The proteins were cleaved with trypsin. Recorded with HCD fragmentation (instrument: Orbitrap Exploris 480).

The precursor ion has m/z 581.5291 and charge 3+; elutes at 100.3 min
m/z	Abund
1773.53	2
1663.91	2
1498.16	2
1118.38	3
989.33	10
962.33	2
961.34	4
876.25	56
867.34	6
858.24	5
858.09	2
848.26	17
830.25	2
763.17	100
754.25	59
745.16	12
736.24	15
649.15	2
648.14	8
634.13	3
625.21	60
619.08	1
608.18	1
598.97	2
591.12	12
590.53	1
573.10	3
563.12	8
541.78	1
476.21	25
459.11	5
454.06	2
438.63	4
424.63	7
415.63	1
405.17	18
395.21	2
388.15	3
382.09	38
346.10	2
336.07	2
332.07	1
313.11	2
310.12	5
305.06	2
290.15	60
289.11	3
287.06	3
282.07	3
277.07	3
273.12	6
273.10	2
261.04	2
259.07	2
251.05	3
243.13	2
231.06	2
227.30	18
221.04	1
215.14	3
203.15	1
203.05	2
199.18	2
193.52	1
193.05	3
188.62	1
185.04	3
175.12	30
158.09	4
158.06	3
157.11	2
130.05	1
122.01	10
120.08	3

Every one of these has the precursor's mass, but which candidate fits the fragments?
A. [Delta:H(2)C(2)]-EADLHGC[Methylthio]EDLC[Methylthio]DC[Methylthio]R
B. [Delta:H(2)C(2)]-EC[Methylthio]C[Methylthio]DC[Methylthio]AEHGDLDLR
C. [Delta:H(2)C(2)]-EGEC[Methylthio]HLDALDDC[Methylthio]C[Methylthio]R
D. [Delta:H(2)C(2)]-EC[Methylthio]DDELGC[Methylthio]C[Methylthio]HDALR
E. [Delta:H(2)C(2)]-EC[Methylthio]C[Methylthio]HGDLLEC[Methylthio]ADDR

E
Counting the matched b and y ions gives 1 for A, 3 for B, 1 for C, 2 for D and 18 for E.

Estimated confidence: high, 90%
Assignments:
b6	763.17
y5	625.21
y2	290.15
y6	754.25
b7	876.25
b6(2+)	382.09
y1	175.12
y4	476.21
y3	405.17
a7	848.26
y6-H2O	736.24
b6-H2O	745.16
b4	591.12
b8	989.33
a4	563.12
b5	648.14
y2-NH3	273.12
y7	867.34
HGD internal	310.12
b7-H2O	858.24
C[Methylthio]HGD internal	459.11
y1-NH3	158.09
b7(2+)	438.63
a8	961.34
a2	277.07
C[Methylthio]A-CO internal	193.05
b9	1118.38
y3-NH3	388.15
b4-H2O	573.10
b4-H2O(2+)	287.06
LE-CO internal	215.14
LE internal	243.13
DD internal	231.06
C[Methylthio]AD internal	336.07
b3	454.06
b2	305.06
y1-H2O	157.11
y5(2+)	313.11
y5-NH3	608.18
C[Methylthio]A internal	221.04